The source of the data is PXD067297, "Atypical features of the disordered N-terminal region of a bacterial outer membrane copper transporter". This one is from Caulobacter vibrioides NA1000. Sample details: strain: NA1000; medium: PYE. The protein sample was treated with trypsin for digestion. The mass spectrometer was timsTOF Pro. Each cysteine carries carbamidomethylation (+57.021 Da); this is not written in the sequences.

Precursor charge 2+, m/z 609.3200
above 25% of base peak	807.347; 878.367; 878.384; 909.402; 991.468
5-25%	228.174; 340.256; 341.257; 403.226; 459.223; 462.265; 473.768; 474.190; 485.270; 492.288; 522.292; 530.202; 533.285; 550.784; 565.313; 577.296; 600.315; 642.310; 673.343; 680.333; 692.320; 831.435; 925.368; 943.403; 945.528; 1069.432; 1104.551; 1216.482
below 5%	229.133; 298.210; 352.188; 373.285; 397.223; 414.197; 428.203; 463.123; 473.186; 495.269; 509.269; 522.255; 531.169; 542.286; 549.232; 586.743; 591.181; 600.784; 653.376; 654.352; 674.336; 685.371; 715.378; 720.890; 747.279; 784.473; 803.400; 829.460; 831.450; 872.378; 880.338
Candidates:
1) ILIADDDSSIR | confident, 99%
Theoretical neutral mass: 1216.6299 Da
Explained intensity: 47%
Bond coverage: 7 of 10
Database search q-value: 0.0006
Protein match: DNA-binding transcriptional regulator NtrC (ntrC, A0A0H3C8A1)
Fragment assignments:
462.265: y4
577.296: y5 +D
692.320: y6 +D
807.347: y7 +D
878.384: y8 +A
991.468: y9 +I
1104.551: y10 +L
340.256: b3 +ILI
600.315: parent-H2O++
298.210: int. LIA